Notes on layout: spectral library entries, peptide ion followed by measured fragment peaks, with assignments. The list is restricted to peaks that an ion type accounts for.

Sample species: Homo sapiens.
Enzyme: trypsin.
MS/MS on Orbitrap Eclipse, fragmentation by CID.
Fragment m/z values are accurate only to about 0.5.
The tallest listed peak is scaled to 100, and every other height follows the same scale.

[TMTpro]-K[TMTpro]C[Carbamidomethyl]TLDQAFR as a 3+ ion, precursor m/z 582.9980
369.3[6] b1 2+
449.3[5] b2 2+
499.9[11] b3 2+
521.3[65] y4
556.4[11] b4 2+
613.9[100] b5 2+
677.9[15] b6 2+
713.4[22] b7 2+
749.5[5] y6
787.0[19] b8 2+
1010.5[5] y8
Certainty: 99%

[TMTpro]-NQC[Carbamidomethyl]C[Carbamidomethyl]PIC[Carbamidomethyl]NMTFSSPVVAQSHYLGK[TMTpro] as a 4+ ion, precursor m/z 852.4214
508.4[7] y2
539.4[14] b6 2+
547.4[6] b2
676.5[6] b8 2+
707.4[10] b3
742.1[100] b9 2+
751.9[48] y11 2+
777.7[18] y18 3+
792.7[25] b10 2+
795.5[28] y12 2+
839.0[41] y13 2+
867.4[33] b4
868.4[12] b4 13C
900.7[9] b12-H2O 2+ or y21 3+
912.6[38] y14 2+
963.1[48] y15 2+
1028.9[12] y16 2+
1077.5[43] b6
1078.5[17] b6 13C
1085.8[18] y17 2+
1165.9[14] y18 2+
1237.6[9] b7
1238.6[7] b7 13C
Certainty: 99%